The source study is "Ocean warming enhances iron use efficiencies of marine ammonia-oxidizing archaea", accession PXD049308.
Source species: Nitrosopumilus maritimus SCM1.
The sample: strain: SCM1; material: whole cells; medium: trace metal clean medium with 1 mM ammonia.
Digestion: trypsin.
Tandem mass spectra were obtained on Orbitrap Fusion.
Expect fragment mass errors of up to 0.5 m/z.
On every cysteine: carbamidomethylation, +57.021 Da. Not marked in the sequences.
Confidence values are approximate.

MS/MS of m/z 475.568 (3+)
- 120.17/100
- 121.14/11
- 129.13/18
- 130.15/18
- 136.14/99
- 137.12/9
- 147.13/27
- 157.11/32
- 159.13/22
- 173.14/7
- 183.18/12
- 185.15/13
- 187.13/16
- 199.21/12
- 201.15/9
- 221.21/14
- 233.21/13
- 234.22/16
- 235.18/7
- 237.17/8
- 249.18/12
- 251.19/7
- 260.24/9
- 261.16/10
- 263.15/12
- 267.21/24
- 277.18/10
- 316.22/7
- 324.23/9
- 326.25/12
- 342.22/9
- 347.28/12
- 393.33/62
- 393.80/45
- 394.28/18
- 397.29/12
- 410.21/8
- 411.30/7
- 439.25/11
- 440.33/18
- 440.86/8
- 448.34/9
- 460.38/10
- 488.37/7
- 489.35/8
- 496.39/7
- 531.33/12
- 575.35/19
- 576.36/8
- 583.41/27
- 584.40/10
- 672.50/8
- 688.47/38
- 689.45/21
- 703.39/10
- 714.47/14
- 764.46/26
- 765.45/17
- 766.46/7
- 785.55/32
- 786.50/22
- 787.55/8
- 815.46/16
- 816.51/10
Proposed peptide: FFDAETMSVHLK
Match confidence: 99%
Modifications: none | Formula: C65H97N15O19S | Calculated mass: 1423.6806 Da | Intensity explained: 25% | Cleavages seen: 7 of 11 | Source protein: PilT protein domain protein (Nmar_1054, A9A4H2) | Position in protein: 142-153 | Neutral mass: 1423.682 Da | Order not fixed by the main ion series: F1-D3, A4-E5, M7-S8
Matched peaks:
147.13: y1
260.24: y2
397.29: y3
496.39: y4
714.47: y6
815.46: y7
410.21: b3
129.13: y1-H2O
277.18: b2-H2O
267.21: a2
583.41: y5 or b10++
120.17: immonium F
816.51: y7 iso1